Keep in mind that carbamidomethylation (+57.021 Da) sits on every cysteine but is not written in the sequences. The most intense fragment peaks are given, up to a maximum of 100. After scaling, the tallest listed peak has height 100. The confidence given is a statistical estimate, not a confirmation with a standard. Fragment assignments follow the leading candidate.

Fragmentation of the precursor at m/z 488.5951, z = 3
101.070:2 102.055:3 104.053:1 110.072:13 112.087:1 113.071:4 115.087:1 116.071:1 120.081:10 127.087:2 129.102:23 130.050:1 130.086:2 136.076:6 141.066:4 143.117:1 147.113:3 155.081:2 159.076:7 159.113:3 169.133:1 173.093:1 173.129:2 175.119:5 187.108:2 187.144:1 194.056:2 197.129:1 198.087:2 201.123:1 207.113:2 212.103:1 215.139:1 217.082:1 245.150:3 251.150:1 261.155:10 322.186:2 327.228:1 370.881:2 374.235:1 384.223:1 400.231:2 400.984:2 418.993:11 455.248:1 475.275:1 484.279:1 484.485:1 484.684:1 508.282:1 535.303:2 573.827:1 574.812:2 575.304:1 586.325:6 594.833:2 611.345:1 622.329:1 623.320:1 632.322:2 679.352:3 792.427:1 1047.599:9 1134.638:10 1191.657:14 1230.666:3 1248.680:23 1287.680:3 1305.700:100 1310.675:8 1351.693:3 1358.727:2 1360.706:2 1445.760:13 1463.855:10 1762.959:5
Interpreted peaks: {"y1": 175.119, "y2": 322.186, "y5": 535.303, "y6": 622.329, "y7": 679.352, "y8": 792.427, "y10": 1047.599, "y11": 1134.638, "y12": 1191.657, "y13": 1248.680, "y14": 1305.700, "b2": 159.076, "y13-H2O": 1230.666, "y14-H2O": 1287.680, "b2-H2O": 141.066, "b3-H2O": 198.087, "internal SV-CO": 159.113, "internal SV": 187.108, "internal GSVR": 400.231, "immonium R-NH3": 112.087, "immonium F": 120.081}
Call: GTGGGSVRIGSGGVFR (99%)
Molecular formula: C61H102N22O20
Monoisotopic mass: 1462.7641 Da
Mass error: -0.4 ppm
Explained intensity: 53%
Taxon: Mus musculus
Cleavage: one end was not made by the enzyme

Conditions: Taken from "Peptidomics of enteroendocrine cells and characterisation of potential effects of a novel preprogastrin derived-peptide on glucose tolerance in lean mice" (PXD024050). Source species: Mus musculus. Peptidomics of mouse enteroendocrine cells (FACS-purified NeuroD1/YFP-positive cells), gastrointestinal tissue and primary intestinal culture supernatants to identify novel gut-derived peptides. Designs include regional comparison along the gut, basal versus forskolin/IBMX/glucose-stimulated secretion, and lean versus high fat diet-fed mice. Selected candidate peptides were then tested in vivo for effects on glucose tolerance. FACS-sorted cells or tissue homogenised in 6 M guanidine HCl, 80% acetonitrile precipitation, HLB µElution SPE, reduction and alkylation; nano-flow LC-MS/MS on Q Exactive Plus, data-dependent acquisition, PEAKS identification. Enzyme: trypsin.